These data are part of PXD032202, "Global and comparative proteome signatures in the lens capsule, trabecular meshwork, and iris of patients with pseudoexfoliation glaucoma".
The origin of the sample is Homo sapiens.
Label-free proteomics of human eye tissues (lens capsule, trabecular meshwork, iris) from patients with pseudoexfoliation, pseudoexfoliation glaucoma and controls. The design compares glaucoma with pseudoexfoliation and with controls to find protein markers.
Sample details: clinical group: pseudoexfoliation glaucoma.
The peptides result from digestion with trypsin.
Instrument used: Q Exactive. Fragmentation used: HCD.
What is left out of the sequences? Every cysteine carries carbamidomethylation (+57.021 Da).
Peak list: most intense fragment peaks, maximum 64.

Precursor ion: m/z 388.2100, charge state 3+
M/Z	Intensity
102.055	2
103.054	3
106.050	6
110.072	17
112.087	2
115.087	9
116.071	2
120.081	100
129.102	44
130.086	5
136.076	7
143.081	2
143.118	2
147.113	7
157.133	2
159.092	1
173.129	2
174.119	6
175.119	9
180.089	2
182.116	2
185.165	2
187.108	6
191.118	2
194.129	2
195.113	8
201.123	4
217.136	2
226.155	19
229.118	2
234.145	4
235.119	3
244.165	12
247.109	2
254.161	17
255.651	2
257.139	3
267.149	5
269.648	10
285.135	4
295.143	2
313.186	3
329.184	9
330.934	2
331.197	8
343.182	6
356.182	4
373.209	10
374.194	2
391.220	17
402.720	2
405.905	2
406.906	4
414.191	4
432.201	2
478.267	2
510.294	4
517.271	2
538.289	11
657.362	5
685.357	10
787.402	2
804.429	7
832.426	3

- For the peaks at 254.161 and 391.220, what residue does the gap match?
  Measured gap 137.059 versus residue mass 137.059: a match to histidine (H).

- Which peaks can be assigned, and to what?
  y1 +S (106.050) | y2 +K (234.145) | y3 +P (331.197) | y4 +F (478.267) | b2 +RP (254.161) | b3 +H (391.220) | b4 +F (538.289) | b4(2+) (269.648) | b5 +F (685.357) | b5(2+) (343.182) | b6 +F (832.426) | y3-18 (313.186) | b3-18 (373.209) | b3-17 (374.194) | b3-18(2+) (187.108) | a4 (510.294) | a5 (657.362) | a6 (804.429) | internal PK (226.155) | internal PH (235.119) | internal HF-28 (257.139) | internal FF-28 (267.149) | internal HF (285.135) | internal FF (295.143) | internal HFF (432.201) | immonium H (110.072) | immonium R-17 (112.087) | immonium F (120.081)

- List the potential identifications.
  RPHFFFPKS (prob. 99%)